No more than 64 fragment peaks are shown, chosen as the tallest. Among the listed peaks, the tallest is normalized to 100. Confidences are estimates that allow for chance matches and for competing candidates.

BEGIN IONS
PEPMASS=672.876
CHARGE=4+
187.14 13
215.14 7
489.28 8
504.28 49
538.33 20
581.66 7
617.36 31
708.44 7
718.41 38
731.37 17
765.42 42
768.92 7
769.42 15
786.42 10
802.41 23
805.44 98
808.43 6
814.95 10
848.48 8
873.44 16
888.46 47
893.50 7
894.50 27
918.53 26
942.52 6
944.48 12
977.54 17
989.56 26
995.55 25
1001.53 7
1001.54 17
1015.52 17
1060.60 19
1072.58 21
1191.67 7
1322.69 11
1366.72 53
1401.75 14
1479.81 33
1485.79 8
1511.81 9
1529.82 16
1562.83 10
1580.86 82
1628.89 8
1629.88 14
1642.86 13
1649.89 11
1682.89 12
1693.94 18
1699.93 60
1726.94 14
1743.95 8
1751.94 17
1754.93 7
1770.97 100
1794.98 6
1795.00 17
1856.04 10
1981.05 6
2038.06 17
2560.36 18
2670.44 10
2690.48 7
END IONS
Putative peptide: unassigned
Precursor neutral mass: 2687.475 Da

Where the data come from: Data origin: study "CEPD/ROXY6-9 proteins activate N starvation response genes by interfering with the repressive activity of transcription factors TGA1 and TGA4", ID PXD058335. The sample was taken from Arabidopsis thaliana. Conditions of this sample: strain: Col-0; material: root; treatment: biotin 150 µM, 1 h; extract: streptavidin pull-down of biotinylated proteins. Proteolytic enzyme: trypsin. Acquisition instrument: Q Exactive HF. Processing: isotope clusters collapsed and converted to charge 1; other peaks left as measured.